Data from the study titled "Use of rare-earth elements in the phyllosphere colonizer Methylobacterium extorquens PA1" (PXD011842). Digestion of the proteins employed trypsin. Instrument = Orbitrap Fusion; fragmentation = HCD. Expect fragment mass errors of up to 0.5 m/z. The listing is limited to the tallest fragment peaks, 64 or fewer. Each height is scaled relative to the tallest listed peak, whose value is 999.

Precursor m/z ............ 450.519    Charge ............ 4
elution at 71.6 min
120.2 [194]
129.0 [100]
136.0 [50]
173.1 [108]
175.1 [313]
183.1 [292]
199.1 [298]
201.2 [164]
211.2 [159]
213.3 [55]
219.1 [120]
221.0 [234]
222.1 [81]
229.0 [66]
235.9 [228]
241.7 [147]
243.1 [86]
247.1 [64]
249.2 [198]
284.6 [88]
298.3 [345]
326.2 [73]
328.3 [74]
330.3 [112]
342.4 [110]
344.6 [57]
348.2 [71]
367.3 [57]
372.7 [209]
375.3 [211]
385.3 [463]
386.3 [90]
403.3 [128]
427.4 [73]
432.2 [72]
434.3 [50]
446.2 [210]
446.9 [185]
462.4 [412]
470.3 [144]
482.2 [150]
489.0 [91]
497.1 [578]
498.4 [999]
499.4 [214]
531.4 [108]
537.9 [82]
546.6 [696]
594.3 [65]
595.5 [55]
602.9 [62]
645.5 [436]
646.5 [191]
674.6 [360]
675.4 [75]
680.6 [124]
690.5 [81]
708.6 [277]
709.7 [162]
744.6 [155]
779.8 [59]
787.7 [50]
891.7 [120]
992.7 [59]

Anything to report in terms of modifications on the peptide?
None.

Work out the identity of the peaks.
m/z 120.2: F immonium
m/z 175.1: y1
m/z 298.3: b5++ or y7+++
m/z 367.3: b3-H2O
m/z 372.7: y6++
m/z 385.3: b3
m/z 386.3: b3 isotope
m/z 403.3: y3
m/z 470.3: a4
m/z 497.1: y8++
m/z 498.4: b4
m/z 499.4: b4 isotope
m/z 531.4: y4
m/z 546.6: y9++
m/z 602.9: y10++
m/z 645.5: y5
m/z 646.5: y5 isotope
m/z 744.6: y6
m/z 891.7: y7
m/z 992.7: y8

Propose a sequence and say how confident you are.
LRDIPIVTFVNKLDR (0.99)

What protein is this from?
Peptide chain release factor 3 (prfC, A0A1S1P0P6), residues 139 to 153.

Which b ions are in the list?
b3 and b4.

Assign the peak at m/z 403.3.
The identity of the m/z 403.3 peak is y3: the last 3 residues (LDR), charge 1+.